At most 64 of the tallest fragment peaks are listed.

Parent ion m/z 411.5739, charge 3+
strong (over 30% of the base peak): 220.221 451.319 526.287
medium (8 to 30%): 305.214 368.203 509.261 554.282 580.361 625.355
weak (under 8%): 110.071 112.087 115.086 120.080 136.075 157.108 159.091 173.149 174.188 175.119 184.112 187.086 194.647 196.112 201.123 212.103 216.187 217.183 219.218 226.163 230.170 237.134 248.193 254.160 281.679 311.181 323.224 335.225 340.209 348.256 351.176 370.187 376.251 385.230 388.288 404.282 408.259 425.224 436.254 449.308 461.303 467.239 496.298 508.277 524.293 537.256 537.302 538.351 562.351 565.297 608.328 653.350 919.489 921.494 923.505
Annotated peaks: 112.09 = Imm-R-NH3, 159.09 = Imm-W, 212.10 = PGG internal, 226.16 = y1²⁺, 237.13 = b2-NH3, 254.16 = b2, 281.68 = y2-H2O²⁺, 305.21 = tag ion, 311.18 = b3, 340.21 = a4, 351.18 = b4-NH3, 368.20 = b4, 451.32 = y1, 526.29 = a5, 537.26 = b5-NH3, 554.28 = b5, 562.35 = y2-H2O, 580.36 = y2, 625.36 = a6, 653.35 = b6
Peptide call: RPGGWVEK(tmtpro)
Estimated confidence: very high
Chemical formula: C50[13C]7H90N14[15N]2O14 | Theoretical neutral mass: 1231.6998 Da | Error: +0.1 ppm | Intensity explained: 50% | Bonds covered: 6 of 7 | Protein match: Sodium/potassium-transporting ATPase subunit alpha-1 (Atp1a1, Q8VDN2) | Location: 1012-1019 | Neutral mass: 1231.700 Da | Order not fixed by the main ion series: R1-P2

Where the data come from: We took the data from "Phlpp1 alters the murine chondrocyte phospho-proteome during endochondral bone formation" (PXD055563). Sample organism: Mus musculus. Conditions of this sample: material: chondrocytes; extract: total protein (unenriched); fraction: 11. The peptides result from digestion with trypsin. Instrument | Orbitrap Fusion Lumos.